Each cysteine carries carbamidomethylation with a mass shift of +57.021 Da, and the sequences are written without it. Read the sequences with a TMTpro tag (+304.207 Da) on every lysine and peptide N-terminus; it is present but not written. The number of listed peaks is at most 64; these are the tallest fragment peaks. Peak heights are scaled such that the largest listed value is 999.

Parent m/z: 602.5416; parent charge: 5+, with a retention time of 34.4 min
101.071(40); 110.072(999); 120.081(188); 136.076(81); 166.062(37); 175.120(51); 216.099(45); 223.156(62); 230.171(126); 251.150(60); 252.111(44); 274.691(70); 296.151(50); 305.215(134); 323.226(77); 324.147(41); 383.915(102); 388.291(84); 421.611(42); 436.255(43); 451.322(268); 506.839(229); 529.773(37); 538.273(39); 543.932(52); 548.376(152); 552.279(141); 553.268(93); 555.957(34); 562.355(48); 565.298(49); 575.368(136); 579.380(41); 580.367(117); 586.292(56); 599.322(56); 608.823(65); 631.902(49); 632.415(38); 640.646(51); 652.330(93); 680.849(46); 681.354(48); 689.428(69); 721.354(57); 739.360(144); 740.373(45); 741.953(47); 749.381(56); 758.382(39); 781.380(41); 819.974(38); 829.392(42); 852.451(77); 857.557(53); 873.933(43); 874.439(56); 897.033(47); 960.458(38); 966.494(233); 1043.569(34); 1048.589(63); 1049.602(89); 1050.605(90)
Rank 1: MESSINHISQTVDIHKEK
Conf.: 0.99
Chemical formula: C112[13C]21H221N29[15N]6O40S
Monoisotopic mass: 3007.6582 Da
Precursor error: +4.4 ppm
Cleavages seen: 14 of 17
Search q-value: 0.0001
Residues the ladder does not order: S9-V12
Ions assigned: 110.072 is imm(H), 451.322 is y1, 966.494 is b6, 506.839 is y3^2, 739.360 is b4, 552.279 is b7^2, 575.368 is y4^2, 305.215 is whole tag, 580.367 is y2, 383.915 is y4^3, 652.330 is b3, 852.451 is b5, 689.428 is y6^2, 608.823 is b8^2, 223.156 is int. HI-CO, 251.150 is int. HI, 721.354 is b4-H2O, 874.439 is b13^2+i, 631.902 is y5^2, 565.298 is b2, 562.355 is y2-H2O, 897.033 is y10^2, 216.099 is int. SQ, 252.111 is int. NH, 873.933 is b13^2, 436.255 is b1, 421.611 is y5^3, 101.071 is imm(Q), 758.382 is b11-NH3^2

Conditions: Organism(s): Mus musculus. Experimental condition: material: medial prefrontal cortex. The enzyme used for digestion was trypsin. The data come from Orbitrap Fusion Lumos.